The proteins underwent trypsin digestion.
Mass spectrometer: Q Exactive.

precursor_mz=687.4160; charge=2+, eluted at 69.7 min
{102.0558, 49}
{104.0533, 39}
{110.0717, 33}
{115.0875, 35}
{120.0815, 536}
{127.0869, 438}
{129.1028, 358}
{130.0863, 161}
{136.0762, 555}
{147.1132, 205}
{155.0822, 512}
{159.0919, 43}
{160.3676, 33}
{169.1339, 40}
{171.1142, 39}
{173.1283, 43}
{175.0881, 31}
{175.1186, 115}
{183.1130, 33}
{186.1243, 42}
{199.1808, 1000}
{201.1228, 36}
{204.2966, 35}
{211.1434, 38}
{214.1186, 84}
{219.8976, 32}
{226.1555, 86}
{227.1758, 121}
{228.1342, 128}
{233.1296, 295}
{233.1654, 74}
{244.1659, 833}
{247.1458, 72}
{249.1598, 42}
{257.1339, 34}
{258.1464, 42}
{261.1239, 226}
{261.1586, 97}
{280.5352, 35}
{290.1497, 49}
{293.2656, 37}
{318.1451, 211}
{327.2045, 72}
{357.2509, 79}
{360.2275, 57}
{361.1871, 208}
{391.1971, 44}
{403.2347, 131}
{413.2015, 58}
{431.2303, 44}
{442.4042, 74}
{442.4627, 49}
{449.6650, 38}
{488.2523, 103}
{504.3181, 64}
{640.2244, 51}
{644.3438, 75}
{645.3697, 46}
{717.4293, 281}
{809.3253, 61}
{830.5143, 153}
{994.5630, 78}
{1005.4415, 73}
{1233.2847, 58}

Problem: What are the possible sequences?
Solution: IIGPYINVFLPK [99%]

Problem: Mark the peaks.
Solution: 199.1808 a_2, 244.1659 y_2, 136.0762 imm Y, 120.0815 imm F, 155.0822 int. GP, 127.0869 int. GP-CO, 129.1028 y_1-H2O, 233.1296 int. PY-CO, 717.4293 y_6, 261.1239 int. PY, 318.1451 int. GPY, 361.1871 int. NVF, 147.1132 y_1, 130.0863 y_1-NH3, 830.5143 y_7, 228.1342 int. IN, 227.1758 b_2, 488.2523 int. PYIN, 261.1586 int. FL, 226.1555 y_2-H2O, 214.1186 int. NV, 357.2509 y_3, 233.1654 int. FL-CO, 247.1458 int. VF, 327.2045 int. INV, 504.3181 y_4, 360.2275 int. VFL, 391.1971 int. YIN, 431.2303 int. IGPY, 186.1243 int. NV-CO, 171.1142 int. IG, 211.1434 int. LP